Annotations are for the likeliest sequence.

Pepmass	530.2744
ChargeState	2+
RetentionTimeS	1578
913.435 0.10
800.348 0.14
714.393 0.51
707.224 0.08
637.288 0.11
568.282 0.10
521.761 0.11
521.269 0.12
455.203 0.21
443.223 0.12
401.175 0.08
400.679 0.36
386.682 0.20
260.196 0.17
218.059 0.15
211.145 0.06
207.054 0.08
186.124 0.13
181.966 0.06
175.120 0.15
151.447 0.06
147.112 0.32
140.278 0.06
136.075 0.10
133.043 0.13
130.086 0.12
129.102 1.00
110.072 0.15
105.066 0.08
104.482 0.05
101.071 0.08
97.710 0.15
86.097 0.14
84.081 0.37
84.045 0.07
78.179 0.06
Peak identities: y1 (147.112), y2 (260.196), y6 (714.393), b2 (218.059), b6 (637.288), b7 (800.348), b7^2 (400.679), b8 (913.435), y1-H2O (129.102), y1-NH3 (130.086), a1 (133.043), precursor-H2O^2 (521.269), precursor-NH3^2 (521.761), int GK (186.124), int PGHY (455.203), immonium K-NH3 (84.081), immonium L/I (86.097), immonium H (110.072), immonium Y (136.075)
Proposed sequence: C[Carbamidomethyl]GKPGHYIK
Certainty: firm, 98%
Chemical formula: C47H74N14O12S
Theoretical neutral mass: 1058.5331 Da
Precursor error: +1.0 ppm
Cleavages seen: 5 of 8
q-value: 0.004
Precursor neutral mass: 1058.534 Da
Order not fixed by the main ion series: C1-G2, P4-H6

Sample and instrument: Species in the dataset: Homo sapiens and Mus musculus. Peptides were produced with trypsin as the protease. Acquisition instrument: Q Exactive.